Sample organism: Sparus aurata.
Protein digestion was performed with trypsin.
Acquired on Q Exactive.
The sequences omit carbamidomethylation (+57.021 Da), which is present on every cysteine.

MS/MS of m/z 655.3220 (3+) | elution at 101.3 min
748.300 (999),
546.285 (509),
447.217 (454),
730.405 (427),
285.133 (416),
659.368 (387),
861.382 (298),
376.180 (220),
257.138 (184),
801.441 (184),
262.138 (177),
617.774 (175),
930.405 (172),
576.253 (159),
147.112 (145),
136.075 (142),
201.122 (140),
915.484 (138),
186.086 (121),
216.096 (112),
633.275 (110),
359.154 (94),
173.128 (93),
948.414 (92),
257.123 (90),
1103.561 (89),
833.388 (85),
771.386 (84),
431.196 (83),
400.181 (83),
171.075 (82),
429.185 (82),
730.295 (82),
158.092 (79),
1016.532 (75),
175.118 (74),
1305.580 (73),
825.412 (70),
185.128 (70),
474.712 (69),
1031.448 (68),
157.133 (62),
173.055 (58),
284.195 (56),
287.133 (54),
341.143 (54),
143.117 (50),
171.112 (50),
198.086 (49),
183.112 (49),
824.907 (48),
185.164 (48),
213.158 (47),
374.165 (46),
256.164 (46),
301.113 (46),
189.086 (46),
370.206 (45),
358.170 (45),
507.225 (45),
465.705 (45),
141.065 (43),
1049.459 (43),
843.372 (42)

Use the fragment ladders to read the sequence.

The neutral mass is 1962.944 Da for the 3+ precursor at m/z 655.3220.

y ladder, read from the C-terminal end, beginning with water plus a proton (19.018):
y1 147.112: +128.094 = K
y2 262.138: +115.026 = D
y3 376.180: +114.042 = N
y4 447.217: +71.037 = A
y5 546.285: +99.068 = V
y6 659.368: +113.083 = L/I
y7 730.405: +71.037 = A
y8 801.441: +71.036 = A
y9 915.484: +114.043 = N
y10 1016.532: +101.048 = T
y11 1103.561: +87.029 = S
The whole peptide (MH+) lies 860.39 above the last y ion, matching a gap (residues unknown)

From a start of one proton (1.007), the b ions read from the N-terminal end:
b2 285.133: +284.126 = tentatively F + H, order unknown
b4 429.185: +144.052 = tentatively G + S, order unknown
b5 576.253: +147.068 = F
b6 633.275: +57.022 = G
b7 748.300: +115.025 = D
b8 861.382: +113.082 = L/I
b9 948.414: +87.032 = S
b10 1049.459: +101.045 = T
b ion 1305.580: +256.121 = maybe Q + Q

The steps fix <gap 284.126><gap 144.052>FGDLSTNAALVANDK, where a mass stands for residues that they leave open. Read L as L or I.

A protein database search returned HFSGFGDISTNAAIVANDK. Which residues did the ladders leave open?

- HF: calculated 284.127, observed 284.126
- SG: calculated 144.053, observed 144.052
Whole peptide: calculated 1962.944 Da, measured 1962.944.

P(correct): 0.99
Fragment ions: y1 +K at 147.112 | y2 +D at 262.138 | y3 +N at 376.180 | y4 +A at 447.217 | y5 +V at 546.285 | y6 +I at 659.368 | y7 +A at 730.405 | y8 +A at 801.441 | y9 +N at 915.484 | y10 +T at 1016.532 | y11 +S at 1103.561 | b2 +HF at 285.133 | b4 +SG at 429.185 | b5 +F at 576.253 | b6 +G at 633.275 | b7 +D at 748.300 | b8 +I at 861.382 | b8 2+ at 431.196 | b9 +S at 948.414 | b9 2+ at 474.712 | b10 +T at 1049.459 | b12 2+ +NA at 617.774 | b13 +A at 1305.580 | y3-H2O at 358.170 | y3-NH3 at 359.154 | b7-H2O at 730.295 | b8-H2O at 843.372 | b9-H2O at 930.405 | b9-H2O 2+ at 465.705 | b10-H2O at 1031.448 | a2 at 257.138 | a8 at 833.388 | internal VA-CO at 143.117 | internal AI-CO at 157.133 | internal NA-CO at 158.092 | internal ST-H2O at 171.075 | internal VA at 171.112 | internal GD at 173.055 | internal IS-CO at 173.128 | internal IS-H2O at 183.112 | internal AI at 185.128 | internal IV-CO at 185.164 | internal NA at 186.086 | internal ST at 189.086 | internal TN-H2O at 198.086 | internal IS at 201.122 | internal IV at 213.158 | internal TN at 216.096 | internal AAI at 256.164 | internal NAA at 257.123 | internal AIV at 284.195 | internal TNA at 287.133 | internal AND at 301.113 | internal NAAI at 370.206 | internal STNA at 374.165 | internal VAND at 400.181